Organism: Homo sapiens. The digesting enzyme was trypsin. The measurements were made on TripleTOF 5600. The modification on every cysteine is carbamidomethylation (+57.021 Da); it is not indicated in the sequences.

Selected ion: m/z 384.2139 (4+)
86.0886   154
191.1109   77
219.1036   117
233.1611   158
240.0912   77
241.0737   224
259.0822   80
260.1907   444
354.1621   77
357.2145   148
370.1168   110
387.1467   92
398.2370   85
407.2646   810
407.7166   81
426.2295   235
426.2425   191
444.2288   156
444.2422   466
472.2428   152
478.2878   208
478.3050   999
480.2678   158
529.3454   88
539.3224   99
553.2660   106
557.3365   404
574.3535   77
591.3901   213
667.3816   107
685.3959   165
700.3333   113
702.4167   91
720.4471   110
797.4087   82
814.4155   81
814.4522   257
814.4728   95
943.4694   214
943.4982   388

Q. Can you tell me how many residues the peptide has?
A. Peptide length = 13 residues.

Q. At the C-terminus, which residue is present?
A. Lysine, symbol K.

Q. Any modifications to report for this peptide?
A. No reportable modification.

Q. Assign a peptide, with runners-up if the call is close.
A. KVESLQEEIAFLK
Confidence: 0.99

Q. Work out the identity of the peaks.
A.
ion	m/z
b3	357.2145
y3	407.2646
b7^2	407.7166
b4-H2O	426.2295
b4	444.2422
b8^2	472.2428
y4	478.3050
y8-H2O^2	480.2678
b5-H2O	539.3224
b5	557.3365
y5-NH3	574.3535
y5	591.3901
b6-H2O	667.3816
b6	685.3959
y6-H2O	702.4167
b7-NH3	797.4087
b7	814.4155
b8	943.4694

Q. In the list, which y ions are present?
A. y3, y4 and y5.

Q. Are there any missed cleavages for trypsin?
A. 1; cleavage was missed after K1.

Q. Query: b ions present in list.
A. b3, b4, b5, b6, b7 and b8.